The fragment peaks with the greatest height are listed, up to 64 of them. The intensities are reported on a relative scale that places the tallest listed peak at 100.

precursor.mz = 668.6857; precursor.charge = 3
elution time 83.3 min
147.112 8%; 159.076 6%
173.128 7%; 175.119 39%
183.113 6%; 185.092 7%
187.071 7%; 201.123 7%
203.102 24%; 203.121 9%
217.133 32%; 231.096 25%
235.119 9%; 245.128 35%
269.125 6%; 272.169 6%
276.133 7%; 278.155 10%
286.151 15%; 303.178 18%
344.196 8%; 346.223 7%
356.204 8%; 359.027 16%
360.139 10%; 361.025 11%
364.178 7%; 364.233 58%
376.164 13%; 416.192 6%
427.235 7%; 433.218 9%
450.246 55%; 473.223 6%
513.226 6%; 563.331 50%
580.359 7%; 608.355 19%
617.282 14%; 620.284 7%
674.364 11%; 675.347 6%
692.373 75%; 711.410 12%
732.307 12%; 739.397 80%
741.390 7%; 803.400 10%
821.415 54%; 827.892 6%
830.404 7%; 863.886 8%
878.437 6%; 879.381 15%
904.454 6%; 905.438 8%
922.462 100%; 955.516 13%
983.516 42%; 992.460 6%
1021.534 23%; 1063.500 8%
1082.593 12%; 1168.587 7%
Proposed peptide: LLHPFMPFVTEELFQR (confident)
Theoretical neutral mass: 2003.0339 Da
Share of listed intensity explained: 79%
Bond coverage: 11 of 15
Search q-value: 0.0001
Protein: Valine--tRNA ligase (DPMN_092184, A0A9D4R1F4)
Neutral mass: 2003.035 Da
Order not shown by the fragments: L1-H3, P4-F5, P7-F8
Peak labels: internal VT-CO at 173.128, y(1) at 175.119, internal VT-H2O at 183.113, internal VT at 201.123, internal TE-CO at 203.102, internal PF-CO at 217.133, internal TE at 231.096, internal HP at 235.119, internal PF at 245.128, internal FQ at 276.133, y(2)-NH3 at 286.151, y(2) at 303.178, internal PFV at 344.196, b(3)-H2O at 346.223, internal TEE at 360.139, b(3) at 364.233, y(3)-NH3 at 433.218, y(3) at 450.246, internal PFMP at 473.223, internal HPFM at 513.226, y(4) at 563.331, a(5) at 580.359, b(5) at 608.355, y(5)-H2O at 674.364, y(5)-NH3 at 675.347, y(5) at 692.373, b(6) at 739.397, y(6)-H2O at 803.400, y(6) at 821.415, y(7)-H2O at 904.454, y(7)-NH3 at 905.438, y(7) at 922.462, a(8) at 955.516, b(8) at 983.516, y(8) at 1021.534, b(9) at 1082.593

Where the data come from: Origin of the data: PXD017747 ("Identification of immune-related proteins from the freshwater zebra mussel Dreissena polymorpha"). Sample source (organism): Dreissena polymorpha. The protease here was trypsin. Instrument = Q Exactive HF.